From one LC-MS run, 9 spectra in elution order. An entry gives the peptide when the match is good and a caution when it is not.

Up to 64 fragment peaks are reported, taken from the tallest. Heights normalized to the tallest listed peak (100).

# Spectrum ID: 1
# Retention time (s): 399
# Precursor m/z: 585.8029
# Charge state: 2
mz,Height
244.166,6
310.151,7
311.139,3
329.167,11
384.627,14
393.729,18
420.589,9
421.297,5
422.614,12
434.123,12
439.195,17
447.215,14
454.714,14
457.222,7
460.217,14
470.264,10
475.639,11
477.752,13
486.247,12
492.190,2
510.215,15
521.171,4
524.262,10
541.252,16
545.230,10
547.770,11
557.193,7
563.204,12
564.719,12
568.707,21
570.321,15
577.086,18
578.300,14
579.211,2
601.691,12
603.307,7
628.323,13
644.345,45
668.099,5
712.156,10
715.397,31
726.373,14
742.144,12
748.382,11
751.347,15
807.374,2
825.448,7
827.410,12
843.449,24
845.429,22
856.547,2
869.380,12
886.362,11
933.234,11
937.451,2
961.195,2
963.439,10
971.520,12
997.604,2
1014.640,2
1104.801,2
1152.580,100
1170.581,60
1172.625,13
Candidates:
1. QAQQAQNVQR, probability 65%
Assignments: y5+ (644.345) | y6+ +A (715.397) | y7+ +Q (843.449) | y8+ +Q (971.520) | y8++ (486.247) | y8-NH3++ (477.752) | b3-H2O+ (310.151) | b3-NH3+ (311.139) | b4-NH3+ (439.195) | b7-H2O+ (751.347)

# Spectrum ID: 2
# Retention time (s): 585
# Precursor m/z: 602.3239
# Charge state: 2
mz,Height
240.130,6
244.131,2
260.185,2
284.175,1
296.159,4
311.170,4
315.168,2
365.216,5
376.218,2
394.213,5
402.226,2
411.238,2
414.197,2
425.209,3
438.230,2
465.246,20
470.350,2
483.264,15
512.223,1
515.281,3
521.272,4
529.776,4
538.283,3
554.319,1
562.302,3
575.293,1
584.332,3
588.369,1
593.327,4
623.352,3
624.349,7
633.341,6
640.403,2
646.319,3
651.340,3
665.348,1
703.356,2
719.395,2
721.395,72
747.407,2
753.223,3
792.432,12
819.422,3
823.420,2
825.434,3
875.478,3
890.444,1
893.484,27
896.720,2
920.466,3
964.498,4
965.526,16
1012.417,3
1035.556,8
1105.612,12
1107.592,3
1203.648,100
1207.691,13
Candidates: no reliable match

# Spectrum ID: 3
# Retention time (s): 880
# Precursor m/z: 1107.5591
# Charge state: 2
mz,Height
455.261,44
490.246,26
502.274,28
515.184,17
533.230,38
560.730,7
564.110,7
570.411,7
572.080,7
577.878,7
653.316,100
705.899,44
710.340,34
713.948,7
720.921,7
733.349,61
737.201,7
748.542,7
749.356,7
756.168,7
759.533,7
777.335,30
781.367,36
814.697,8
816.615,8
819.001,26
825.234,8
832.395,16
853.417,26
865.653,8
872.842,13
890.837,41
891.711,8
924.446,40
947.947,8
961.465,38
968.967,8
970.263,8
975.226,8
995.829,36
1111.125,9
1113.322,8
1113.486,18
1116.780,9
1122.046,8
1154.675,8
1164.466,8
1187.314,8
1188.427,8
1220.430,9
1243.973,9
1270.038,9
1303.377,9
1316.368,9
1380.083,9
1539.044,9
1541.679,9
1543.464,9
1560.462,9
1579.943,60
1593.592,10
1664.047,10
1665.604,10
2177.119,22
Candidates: no confident match

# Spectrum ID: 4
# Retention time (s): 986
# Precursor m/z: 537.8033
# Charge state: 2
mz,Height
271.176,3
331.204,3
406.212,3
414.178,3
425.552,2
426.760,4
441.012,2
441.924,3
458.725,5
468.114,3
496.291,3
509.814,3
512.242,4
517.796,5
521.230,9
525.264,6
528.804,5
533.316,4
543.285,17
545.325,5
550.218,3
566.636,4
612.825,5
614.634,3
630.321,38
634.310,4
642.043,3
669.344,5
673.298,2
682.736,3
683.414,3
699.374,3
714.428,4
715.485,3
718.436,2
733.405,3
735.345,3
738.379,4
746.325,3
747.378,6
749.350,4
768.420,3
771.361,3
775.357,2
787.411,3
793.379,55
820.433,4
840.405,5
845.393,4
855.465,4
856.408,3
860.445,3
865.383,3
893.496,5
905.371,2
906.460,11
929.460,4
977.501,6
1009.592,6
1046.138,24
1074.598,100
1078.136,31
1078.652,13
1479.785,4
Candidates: unidentified

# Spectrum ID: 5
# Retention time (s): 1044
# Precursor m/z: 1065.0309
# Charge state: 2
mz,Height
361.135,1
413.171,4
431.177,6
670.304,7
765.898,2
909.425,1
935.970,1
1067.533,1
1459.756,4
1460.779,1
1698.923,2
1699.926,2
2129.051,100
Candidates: not identified

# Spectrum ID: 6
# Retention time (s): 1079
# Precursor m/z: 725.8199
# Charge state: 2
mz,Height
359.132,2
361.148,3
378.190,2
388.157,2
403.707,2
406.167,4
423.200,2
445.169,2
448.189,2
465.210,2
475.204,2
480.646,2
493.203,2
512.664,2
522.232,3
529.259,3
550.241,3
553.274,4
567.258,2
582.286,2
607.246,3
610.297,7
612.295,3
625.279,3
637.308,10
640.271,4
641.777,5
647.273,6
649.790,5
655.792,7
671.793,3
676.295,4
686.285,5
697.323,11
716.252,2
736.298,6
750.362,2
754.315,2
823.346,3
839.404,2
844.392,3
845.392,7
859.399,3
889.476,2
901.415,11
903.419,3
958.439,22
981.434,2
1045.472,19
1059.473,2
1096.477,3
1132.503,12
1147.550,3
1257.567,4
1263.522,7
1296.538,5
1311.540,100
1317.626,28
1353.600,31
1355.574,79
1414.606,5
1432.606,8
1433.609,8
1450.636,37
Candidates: unidentified

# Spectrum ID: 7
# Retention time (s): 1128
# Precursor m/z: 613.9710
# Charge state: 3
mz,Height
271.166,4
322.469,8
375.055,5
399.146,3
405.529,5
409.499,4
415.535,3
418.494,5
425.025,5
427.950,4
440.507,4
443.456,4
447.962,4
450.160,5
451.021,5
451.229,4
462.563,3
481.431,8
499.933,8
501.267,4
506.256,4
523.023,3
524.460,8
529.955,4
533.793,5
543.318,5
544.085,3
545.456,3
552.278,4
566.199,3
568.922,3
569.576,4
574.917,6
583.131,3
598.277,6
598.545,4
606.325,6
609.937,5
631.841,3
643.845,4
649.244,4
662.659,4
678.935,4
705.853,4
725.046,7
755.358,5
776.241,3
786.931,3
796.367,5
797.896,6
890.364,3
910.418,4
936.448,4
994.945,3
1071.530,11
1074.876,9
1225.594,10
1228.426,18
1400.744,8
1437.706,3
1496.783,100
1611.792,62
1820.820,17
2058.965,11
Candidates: unknown

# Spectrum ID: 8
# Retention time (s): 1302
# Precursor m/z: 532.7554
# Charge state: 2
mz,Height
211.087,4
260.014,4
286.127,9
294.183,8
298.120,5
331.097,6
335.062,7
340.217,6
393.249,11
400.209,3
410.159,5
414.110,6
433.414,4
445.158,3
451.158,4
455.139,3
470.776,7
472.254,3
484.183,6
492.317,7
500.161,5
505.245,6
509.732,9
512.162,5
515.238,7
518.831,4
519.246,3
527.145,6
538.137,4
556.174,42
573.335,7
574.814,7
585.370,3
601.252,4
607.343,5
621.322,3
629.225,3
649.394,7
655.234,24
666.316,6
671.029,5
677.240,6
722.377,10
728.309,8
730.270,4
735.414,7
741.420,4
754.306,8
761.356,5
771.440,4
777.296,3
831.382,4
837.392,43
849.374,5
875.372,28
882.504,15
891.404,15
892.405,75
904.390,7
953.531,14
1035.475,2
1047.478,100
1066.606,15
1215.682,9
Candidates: no reliable match

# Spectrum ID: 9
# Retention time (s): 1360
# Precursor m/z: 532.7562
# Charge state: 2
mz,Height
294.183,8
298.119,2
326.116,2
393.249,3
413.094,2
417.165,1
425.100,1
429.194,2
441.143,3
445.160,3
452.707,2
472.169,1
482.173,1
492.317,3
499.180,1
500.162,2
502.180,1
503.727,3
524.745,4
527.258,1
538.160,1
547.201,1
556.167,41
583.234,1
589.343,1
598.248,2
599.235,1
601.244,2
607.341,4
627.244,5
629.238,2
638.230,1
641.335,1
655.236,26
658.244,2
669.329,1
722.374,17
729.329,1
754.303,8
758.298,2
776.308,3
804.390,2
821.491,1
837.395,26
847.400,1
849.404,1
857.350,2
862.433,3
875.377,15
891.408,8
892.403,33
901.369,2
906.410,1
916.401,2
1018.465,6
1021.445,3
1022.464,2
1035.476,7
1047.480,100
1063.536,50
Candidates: no peptide assigned

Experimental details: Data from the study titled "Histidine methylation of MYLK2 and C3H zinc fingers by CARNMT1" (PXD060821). Species in the dataset: Caenorhabditis elegans and Homo sapiens. The study characterises CARNMT1 as a protein histidine methyltransferase and identifies its cellular substrates. Extracts, subcellular fractions and GFP-Trap purified RNF113A-GFP from wild-type and CARNMT1 knockout HEK293-derived Flp-In T-REx cells were analysed by protein mass spectrometry to find histidine methylation present in wild type but missing in knockout cells. Sample details: strain: Flp-In T-REx 293 (HEK293-derived). The peptides result from digestion with trypsin. The data come from timsTOF Pro.